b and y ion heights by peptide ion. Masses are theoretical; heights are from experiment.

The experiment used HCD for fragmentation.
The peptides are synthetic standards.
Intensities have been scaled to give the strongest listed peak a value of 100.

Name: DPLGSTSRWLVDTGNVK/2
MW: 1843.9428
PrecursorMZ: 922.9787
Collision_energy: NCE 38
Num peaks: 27
147.113 81 y1
213.087 61 b2
246.181 55 y2
326.171 35 b3
360.224 23 y3
383.193 18 b4
417.246 32 y4
470.225 5 b5
500.746 3 b9^2
518.293 78 y5
557.288 6 b10^2
571.272 3 b6
606.822 10 b11^2
633.320 24 y6
658.304 4 b7
664.336 5 b12^2
732.389 14 y7
760.397 4 y14^2
814.405 16 b8
865.465 37 y16^2
1000.485 16 b9
1113.569 18 b10
1212.637 100 b11
1327.664 34 b12
1485.733 23 b14
1519.786 14 y14
1599.776 5 b15

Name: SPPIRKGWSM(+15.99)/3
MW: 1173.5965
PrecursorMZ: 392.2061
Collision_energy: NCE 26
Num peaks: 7
166.053 4 y1
185.092 9 b2
253.085 2 y2
447.237 1 y7^2
461.767 3 b8^2
495.763 100 y8^2
544.289 17 y9^2

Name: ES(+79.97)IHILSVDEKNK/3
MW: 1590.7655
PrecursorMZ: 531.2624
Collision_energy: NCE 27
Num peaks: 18
147.113 11 y1
195.129 6 y3^2
259.650 39 y4^2
261.156 16 y2
297.048 4 b2
317.164 24 y5^2
366.698 21 y6^2
389.251 12 y3
410.214 17 y7^2
466.756 27 y8^2
518.293 24 y4
523.298 23 y9^2
591.828 31 y10^2
633.320 100 y5
660.275 9 b5
732.389 26 y6
819.421 47 y7
932.505 13 y8

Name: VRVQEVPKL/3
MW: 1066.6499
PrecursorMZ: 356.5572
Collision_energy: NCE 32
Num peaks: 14
132.102 4 y1
179.128 7 y3^2
228.663 3 y4^2
242.156 5 b4^2
256.177 46 b2
260.197 55 y2
306.677 2 b5^2
355.245 23 b3
357.250 100 y3
456.318 10 y4
483.304 52 b4
585.361 23 y5
612.346 89 b5
711.415 2 b6

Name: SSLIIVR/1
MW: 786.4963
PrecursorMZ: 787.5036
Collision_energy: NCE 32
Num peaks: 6
175.119 63 y1
274.187 9 y2
288.155 56 b3
387.271 11 y3
401.239 100 b4
514.324 43 b5

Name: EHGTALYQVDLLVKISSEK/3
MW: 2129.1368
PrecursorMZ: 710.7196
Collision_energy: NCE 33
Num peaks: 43
147.113 28 y1
267.109 92 b2
276.155 6 y2
324.130 20 b3
346.203 5 y6^2
363.187 18 y3
386.685 19 b7^2
395.737 8 y7^2
425.178 8 b4
450.219 51 y4
450.714 19 b8^2
452.279 15 y8^2
496.215 21 b5
500.248 6 b9^2
508.821 29 y9^2
557.762 16 b10^2
563.304 70 y5
566.335 16 y10^2
609.299 100 b6
614.304 4 b11^2
615.869 10 y11^2
679.898 9 y12^2
691.398 85 y6
761.430 21 y13^2
772.362 51 b7
790.467 100 y7
817.972 11 y14^2
853.490 9 y15^2
900.421 33 b8
903.551 66 y8
904.014 7 y16^2
932.525 23 y17^2
992.523 1 b18^2
999.489 6 b9
1016.635 32 y9
1114.516 23 b10
1131.662 71 y10
1227.600 11 b11
1230.730 40 y11
1340.684 5 b12
1358.789 12 y12
1439.753 3 b13
1521.852 7 y13

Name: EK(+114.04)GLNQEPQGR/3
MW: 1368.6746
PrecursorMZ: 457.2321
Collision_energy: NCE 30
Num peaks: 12
175.119 1 y1
229.130 12 y4^2
232.140 4 y2
328.672 2 b5^2
360.199 4 y3
372.188 2 b2
457.252 100 y4
542.293 1 b4
586.294 7 y5
656.336 3 b5
714.353 1 y6
784.395 4 b6

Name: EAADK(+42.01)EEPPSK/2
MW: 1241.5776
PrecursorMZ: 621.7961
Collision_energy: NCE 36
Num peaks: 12
147.113 5 y1
201.087 10 b2
234.145 6 y2
272.124 1 b3
331.198 22 y3
428.250 100 y4
428.724 5 y7^2
557.293 9 y5
686.336 14 y6
856.441 9 y7
971.468 9 y8
1042.505 6 y9

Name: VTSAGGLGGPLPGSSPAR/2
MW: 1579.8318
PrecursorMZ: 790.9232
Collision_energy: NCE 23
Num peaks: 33
175.119 4 y1
201.123 4 b2
343.209 12 y3
359.193 4 b4
416.214 5 b5
430.241 8 y4
473.235 5 b6
517.273 2 y5
574.294 5 y6
583.320 3 y13^2
586.320 29 b7
611.831 11 y14^2
643.341 17 b8
647.349 13 y15^2
671.347 100 y7
690.865 33 y16^2
700.362 17 b9
741.389 7 y17^2
784.431 2 y8
797.415 2 b10
881.484 44 y9
910.499 45 b11
938.505 42 y10
995.527 98 y11
1064.573 1 b13
1108.611 12 y12
1151.605 4 b14
1165.632 13 y13
1222.654 17 y14
1238.638 5 b15
1293.691 2 y15
1380.723 4 y16
1406.727 2 b17